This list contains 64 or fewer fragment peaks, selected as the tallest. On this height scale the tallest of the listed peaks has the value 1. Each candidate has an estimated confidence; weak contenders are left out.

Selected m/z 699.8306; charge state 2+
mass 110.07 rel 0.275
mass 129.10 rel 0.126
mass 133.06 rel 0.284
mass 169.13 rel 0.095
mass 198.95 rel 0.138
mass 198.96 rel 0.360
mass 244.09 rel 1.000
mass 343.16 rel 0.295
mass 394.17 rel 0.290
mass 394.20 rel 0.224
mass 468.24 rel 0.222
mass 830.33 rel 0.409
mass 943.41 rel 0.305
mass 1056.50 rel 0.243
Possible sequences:
1. DQVLISC[Carbamidomethyl]DTGYK	0.90
Modified residues: carbamidomethylation on C7; Monoisotopic mass: 1397.6497 Da; Error: -2.2 ppm; Matched intensity: 61%; Bonds covered: 5 of 11; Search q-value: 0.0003; Protein: Complement C1s subcomponent (MASP1, F1MVS9); Protein positions: 323-334; Neutral mass: 1397.647 Da; Residues whose order the peaks leave open: D1-Q2, S6-D8, T9-K12
Ion assignments: {"468.24": "y4", "830.33": "y7 +SC[Carbamidomethyl]D", "943.41": "y8 +I", "1056.50": "y9 +L", "244.09": "b2 +DQ", "343.16": "b3 +V", "129.10": "y1-H2O"}

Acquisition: organism=Bos taurus. Sample details: strain: TBL20 (BL20 infected with Theileria annulata Hissar); material: extracellular vesicles from culture supernatant; treatment: Theileria annulata infection; time: 12 hours conditioning; medium: RPMI with 20% EV-depleted fetal calf serum; extract: ultracentrifugation EV pellet, tryptic digest. Digestion protease: trypsin. Source instrument: Q Exactive.